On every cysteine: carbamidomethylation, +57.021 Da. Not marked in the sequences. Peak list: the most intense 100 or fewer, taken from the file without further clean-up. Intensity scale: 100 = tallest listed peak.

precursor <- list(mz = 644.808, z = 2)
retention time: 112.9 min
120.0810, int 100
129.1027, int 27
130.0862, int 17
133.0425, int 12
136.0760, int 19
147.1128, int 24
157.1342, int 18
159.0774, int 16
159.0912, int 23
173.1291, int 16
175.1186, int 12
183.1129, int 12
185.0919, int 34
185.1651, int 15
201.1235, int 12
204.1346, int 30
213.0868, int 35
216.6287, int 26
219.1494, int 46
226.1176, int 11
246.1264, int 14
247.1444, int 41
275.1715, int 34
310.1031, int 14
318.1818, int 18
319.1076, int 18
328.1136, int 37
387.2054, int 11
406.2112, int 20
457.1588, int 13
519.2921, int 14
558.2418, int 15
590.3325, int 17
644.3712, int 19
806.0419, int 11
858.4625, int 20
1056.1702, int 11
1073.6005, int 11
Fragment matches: 147.1128: y1 +K | 204.1346: y2 +G | 275.1715: y3 +A | 406.2112: y4 +M | 519.2921: y5 +L | 590.3325: y6 +A | 213.0868: b2 +DP | 328.1136: b3 +D | 457.1588: b4 +E | 129.1027: y1-H2O | 130.0862: y1-NH3 | 310.1031: b3-H2O | 185.0919: a2 | 387.2054: int ALMA
Rank 1: DPDEIEALMAGK
Chance of being right: 0.99
Mods: none | Theoretical neutral mass: 1287.6017 Da | Intensity explained: 39% | Backbone bonds with an ion: 9 of 11 | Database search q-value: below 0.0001 | Taxon: Proteus mirabilis | Neutral mass: 1287.601 Da | Stretches of unproven order: D1-P2, I5-E6

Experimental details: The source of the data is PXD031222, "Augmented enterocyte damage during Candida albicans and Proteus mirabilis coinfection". Species listed for the study: Candida albicans and Proteus mirabilis HI4320. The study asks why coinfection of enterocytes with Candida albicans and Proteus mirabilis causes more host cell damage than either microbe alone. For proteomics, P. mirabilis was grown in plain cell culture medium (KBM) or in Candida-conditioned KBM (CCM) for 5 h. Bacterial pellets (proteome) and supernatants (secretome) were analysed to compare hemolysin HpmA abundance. Experimental condition: strain: HI4320; medium: KBM cell culture medium; treatment: none (unconditioned medium); time: 5 h. The digestion used trypsin. Recorded on Q Exactive HF.